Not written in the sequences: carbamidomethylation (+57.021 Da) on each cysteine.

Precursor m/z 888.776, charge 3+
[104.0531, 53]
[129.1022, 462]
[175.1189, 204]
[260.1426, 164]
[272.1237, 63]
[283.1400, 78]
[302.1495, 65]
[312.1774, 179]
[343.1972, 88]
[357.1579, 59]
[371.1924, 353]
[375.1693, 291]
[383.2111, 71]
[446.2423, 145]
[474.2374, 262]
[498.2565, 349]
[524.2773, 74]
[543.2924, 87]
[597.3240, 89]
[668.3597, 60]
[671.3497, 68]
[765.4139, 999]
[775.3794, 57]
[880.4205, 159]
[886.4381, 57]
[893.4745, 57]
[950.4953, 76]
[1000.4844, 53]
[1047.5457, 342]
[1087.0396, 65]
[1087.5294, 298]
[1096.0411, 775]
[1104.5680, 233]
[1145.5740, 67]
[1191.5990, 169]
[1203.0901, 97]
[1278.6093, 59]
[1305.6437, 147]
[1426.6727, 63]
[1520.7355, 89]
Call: MKDVPGFLQQSQNSGPGQPAVWHR
Conf.: near certain
Modified residues: none | Molecular formula: C117H178N36O34S | Calculated monoisotopic mass: 2663.3027 Da | Explained intensity: 80% | Backbone bonds with an ion: 17 of 23 | Source protein: 26S proteasome non-ATPase regulatory subunit 13 (PSMD13, Q9UNM6) | Precursor neutral mass: 2663.306 Da | Stretches of unproven order: M1-K2, P5-F7, L8-Q10, S11-Q12
Fragment annotation: y1+ = 175.12, y2+ = 312.18, y3+ = 498.26, y4+ = 597.32, y5+ = 668.36, y6+ = 765.41, y6++ = 383.21, y7+ = 893.47, y8+ = 950.50, y9+ = 1047.55, y9++ = 524.28, y10+ = 1104.57, y11+ = 1191.60, y12+ = 1305.64, y14+ = 1520.74, y20++ = 1096.04, y21++ = 1145.57, y22++ = 1203.09, b2+ = 260.14, b3+ = 375.17, b4+ = 474.24, b7+ = 775.38, y16-NH3++ = 880.42, y20-H2O++ = 1087.04, b3-H2O+ = 357.16, a4+ = 446.24, PGQ internal = 283.14, PGF internal = 302.15, KDV internal = 343.20, PGFLQ internal = 543.29, PGFLQQ internal = 671.35, imm M = 104.05

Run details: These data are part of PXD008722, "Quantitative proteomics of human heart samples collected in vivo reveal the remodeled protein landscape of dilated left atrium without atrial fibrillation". Species sampled: Homo sapiens. Deep label-free proteomics of cardiac biopsies taken during mitral valve surgery from patients with mitral valve regurgitation and dilated left atrium but no atrial fibrillation, comparing right atrium, left atrium and left ventricle. These runs cover only right atrial biopsies from three individuals, each pre-fractionated into 12 high-pH fractions. Proteolysis: trypsin. The peptide ions were fragmented by HCD; the mass spectrometer was Q Exactive.